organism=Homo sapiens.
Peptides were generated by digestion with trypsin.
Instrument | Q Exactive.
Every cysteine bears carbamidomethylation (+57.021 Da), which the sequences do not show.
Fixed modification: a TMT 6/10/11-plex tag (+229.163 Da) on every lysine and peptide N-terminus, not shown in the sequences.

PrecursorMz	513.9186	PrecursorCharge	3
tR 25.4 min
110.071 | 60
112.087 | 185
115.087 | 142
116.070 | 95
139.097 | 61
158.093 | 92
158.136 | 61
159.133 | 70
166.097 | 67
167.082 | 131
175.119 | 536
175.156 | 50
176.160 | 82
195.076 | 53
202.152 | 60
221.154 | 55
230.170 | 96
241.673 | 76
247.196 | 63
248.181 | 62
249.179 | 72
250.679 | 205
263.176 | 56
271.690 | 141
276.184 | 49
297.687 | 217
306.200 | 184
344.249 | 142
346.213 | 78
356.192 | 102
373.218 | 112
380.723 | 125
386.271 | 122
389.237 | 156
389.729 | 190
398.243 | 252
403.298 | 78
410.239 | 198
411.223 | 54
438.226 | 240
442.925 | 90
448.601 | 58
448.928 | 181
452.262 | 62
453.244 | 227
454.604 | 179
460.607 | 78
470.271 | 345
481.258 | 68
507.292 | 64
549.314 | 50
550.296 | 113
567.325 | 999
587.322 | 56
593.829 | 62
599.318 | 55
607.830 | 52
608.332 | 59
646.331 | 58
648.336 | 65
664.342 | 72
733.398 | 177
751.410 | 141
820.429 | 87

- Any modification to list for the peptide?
  Yes. What should be reported: phosphorylation on S3 and phosphorylation on S5.

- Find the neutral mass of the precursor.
  M = (m/z − 1.00728) × 3 = 1538.734 Da.

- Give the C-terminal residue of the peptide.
  Arginine, R.

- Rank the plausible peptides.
  RRS[+79.9663]PS[+79.9663]PPPTR
ID confidence: almost certain, 99%

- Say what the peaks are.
  112.087 immonium R-NH3, 158.093 y1-NH3, 175.119 y1, 230.170 intact tag, 263.176 b2-NH3^2, 271.690 b2^2, 306.200 b3-H3PO4^2, 356.192 y3-NH3, 373.218 y3, 386.271 b1, 438.226 b5-H3PO4^2, 452.262 y4-H2O, 453.244 y4-NH3, 470.271 y4, 481.258 p-H3PO4^3, 549.314 y5-H2O, 550.296 y5-NH3, 567.325 y5, 733.398 y7-H3PO4

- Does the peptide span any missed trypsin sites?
  Yes: after R1 and R2 (2 in all).

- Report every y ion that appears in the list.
  y1, y3, y4 and y5.

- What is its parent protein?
  Serine/arginine repetitive matrix protein 1 (SRRM1, Q8IYB3), residues 547 to 556.